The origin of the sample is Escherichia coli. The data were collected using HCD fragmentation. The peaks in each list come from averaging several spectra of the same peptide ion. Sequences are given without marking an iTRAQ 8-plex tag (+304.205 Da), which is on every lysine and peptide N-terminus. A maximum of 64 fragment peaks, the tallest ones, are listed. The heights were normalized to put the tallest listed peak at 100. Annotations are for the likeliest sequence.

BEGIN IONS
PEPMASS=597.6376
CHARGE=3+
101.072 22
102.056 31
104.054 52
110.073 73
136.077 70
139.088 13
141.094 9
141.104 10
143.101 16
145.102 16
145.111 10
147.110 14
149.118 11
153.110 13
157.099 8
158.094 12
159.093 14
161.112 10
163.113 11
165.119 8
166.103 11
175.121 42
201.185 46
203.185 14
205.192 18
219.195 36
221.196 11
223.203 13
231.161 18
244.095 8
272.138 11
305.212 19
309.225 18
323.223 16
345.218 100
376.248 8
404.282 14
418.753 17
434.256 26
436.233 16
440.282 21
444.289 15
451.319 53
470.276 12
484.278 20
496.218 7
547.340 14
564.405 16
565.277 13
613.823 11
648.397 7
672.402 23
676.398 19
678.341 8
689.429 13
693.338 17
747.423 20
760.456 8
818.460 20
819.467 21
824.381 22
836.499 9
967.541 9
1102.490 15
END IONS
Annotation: Q immonium (101.072) | E immonium (102.056) | M immonium (104.054) | y1-NH3 (158.094) | y1 (175.121) | b1++ (231.161) | y2-NH3 (272.138) | intact tag (305.212) | b3++ (345.218) | b4++ (418.753) | y3 (436.233) | b5++ (484.278) | y4 (565.277) | b7++ (613.823) | b3-NH3 (672.402) | b8++ (678.341) | b3 (689.429) | y5 (693.338) | b4-NH3 (819.467) | y6 (824.381) | b4 (836.499) | b5 (967.541) | y8 (1102.490)
Hits:
1. RLDFMMQEFNR (prob. 99%)
PTMs: only the fixed ones
Formula: C71[13C]7H123N22[15N]O21S2
Calculated mass: 1789.8910 Da
Bonds covered: 8 of 10
Taxon: Escherichia coli